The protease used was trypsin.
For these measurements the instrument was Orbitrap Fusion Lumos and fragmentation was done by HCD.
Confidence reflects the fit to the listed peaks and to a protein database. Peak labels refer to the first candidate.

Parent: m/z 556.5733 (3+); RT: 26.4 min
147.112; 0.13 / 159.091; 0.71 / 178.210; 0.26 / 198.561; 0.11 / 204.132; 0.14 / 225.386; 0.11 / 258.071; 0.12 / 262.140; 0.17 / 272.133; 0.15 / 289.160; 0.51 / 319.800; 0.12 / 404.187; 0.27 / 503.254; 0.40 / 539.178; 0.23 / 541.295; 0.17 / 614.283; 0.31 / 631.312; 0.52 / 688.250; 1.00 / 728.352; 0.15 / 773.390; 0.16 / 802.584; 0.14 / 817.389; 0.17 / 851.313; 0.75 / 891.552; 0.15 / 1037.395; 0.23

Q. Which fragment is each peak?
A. 289.160 (y2); 404.187 (y3); 503.254 (y4); 631.312 (y5); 817.389 (y6); 272.133 (b2); 688.250 (b6); 851.313 (b7); 1037.395 (b8); 614.283 (y5-NH3); 159.091 (imm(W))

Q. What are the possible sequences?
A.
* RDEDGDYWQVDNR: 99%

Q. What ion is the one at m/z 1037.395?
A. The ion b8 gives the peak at m/z 1037.395; it corresponds to the first 8 residues (RDEDGDYW), charge 1+.

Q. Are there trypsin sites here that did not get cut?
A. Missed cleavage count: 1; located after R1.

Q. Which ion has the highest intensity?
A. mz=688.250; ion=b6; description=the first 6 residues (RDEDGD), charge 1+